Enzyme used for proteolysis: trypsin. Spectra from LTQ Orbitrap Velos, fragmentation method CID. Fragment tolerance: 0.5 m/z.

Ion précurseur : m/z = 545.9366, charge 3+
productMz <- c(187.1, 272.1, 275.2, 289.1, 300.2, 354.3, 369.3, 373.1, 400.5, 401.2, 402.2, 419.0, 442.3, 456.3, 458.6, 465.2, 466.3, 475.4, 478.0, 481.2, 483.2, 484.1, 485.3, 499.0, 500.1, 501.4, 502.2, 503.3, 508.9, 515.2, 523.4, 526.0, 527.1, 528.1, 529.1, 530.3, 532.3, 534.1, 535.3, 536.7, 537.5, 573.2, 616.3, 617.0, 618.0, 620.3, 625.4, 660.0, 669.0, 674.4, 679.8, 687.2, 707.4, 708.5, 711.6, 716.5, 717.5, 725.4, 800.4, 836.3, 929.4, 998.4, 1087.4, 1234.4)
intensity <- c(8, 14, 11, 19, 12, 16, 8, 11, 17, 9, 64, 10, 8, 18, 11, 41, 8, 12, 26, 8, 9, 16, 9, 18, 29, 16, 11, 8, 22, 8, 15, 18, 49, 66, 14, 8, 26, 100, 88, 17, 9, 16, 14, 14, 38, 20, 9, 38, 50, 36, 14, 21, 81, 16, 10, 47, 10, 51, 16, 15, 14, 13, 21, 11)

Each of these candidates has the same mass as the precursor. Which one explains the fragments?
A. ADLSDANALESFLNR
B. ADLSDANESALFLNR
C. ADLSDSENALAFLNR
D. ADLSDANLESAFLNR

Choice D (ADLSDANLESAFLNR).

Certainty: 99%
Fragment ions:
b2	187.1
a3 or y2-NH3	272.1
y4²⁺	275.2
y2	289.1
b3	300.2
y6²⁺	354.3
b8²⁺	400.5
y3	402.2
y7²⁺	419.0
b9-H2O²⁺	456.3
b9²⁺	465.2
y8²⁺	475.4
b10²⁺	508.9
y9-H2O²⁺	523.4
y9²⁺ or y4-NH3	532.3
b6	573.2
y11-H2O²⁺	616.3
b12²⁺	618.0
y5	620.3
y11²⁺	625.4
y12²⁺	669.0
b13²⁺	674.4
b7	687.2
y6	707.4
y6 iso1	708.5
y13²⁺	725.4
b8	800.4
y7	836.3
b9	929.4
b10-H2O	998.4
b11	1087.4
b12	1234.4